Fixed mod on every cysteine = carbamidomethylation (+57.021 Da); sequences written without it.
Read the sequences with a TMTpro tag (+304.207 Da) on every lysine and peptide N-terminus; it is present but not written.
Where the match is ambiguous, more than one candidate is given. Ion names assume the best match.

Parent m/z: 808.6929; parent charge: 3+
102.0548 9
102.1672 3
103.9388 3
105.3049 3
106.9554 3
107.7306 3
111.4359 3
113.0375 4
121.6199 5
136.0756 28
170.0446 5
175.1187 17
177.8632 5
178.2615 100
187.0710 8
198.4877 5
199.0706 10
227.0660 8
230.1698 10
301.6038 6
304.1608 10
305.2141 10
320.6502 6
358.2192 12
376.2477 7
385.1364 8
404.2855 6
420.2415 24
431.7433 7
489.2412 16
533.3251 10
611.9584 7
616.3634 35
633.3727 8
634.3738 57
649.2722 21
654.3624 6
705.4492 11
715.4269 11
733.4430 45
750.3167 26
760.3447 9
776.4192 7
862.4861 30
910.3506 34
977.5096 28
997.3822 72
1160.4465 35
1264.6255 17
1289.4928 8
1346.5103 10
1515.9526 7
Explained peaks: 102.0548 imm(E) | 136.0756 imm(Y) | 175.1187 y1 | 187.0710 int. GE | 304.1608 y2 | 305.2141 whole tag | 420.2415 b1 | 489.2412 y4 | 533.3251 b2 | 616.3634 b3-H2O | 634.3738 b3 | 649.2722 y5 | 705.4492 a4 | 715.4269 b4-H2O | 733.4430 b4 | 750.3167 y6 | 862.4861 b5 | 910.3506 y7 | 977.5096 b6 | 997.3822 y8 | 1160.4465 y9 | 1264.6255 b9 | 1289.4928 y10 | 1346.5103 y11
Candidate: DLTVEDTGEYSCTCGQER (firm)
Chemical formula: C91[13C]7H155N25[15N]2O40S2
Calculated mass: 2423.0542 Da
Intensity explained: 68%
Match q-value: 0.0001
From protein: Obscurin (Obscn, A2AAJ9)
Residues: 4806-4823
Species: Mus musculus
Neutral mass: 2423.057 Da
Residues the ladder does not order: G15-Q16

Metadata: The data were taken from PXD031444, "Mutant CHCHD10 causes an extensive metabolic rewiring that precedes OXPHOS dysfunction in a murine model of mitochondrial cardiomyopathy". Sample source (organism): Mus musculus. Experimental condition: material: heart. Cleaved with trypsin. Setup: Orbitrap Fusion Lumos, HCD.